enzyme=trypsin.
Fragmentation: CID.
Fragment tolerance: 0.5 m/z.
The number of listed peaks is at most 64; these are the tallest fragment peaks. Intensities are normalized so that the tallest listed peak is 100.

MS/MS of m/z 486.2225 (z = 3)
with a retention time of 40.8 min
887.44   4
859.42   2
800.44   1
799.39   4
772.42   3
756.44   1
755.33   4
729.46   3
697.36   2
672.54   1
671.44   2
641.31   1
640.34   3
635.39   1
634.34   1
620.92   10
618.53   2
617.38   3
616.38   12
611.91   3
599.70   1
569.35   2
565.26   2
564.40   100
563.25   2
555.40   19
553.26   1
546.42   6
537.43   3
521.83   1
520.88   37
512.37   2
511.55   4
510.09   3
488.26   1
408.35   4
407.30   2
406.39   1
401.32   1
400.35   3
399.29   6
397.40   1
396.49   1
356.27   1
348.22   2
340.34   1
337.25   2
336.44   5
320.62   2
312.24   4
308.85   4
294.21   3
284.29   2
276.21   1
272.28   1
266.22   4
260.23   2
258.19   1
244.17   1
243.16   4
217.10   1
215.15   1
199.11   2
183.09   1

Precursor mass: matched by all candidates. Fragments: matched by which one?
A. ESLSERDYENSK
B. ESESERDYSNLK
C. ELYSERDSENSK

ESLSERDYENSK, choice A.

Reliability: confident, 99%
Assignments:
348.22 → y3
640.34 → y5
755.33 → y6
520.88 → y8^2+
564.40 → y9^2+
620.92 → y10^2+
199.11 → b2-H2O
312.24 → b3-H2O
399.29 → b4-H2O
799.39 → b7-H2O
555.40 → b9^2+ or y9-H2O^2+
641.31 → y5 isotope
756.44 → y6 isotope
800.44 → b7-H2O isotope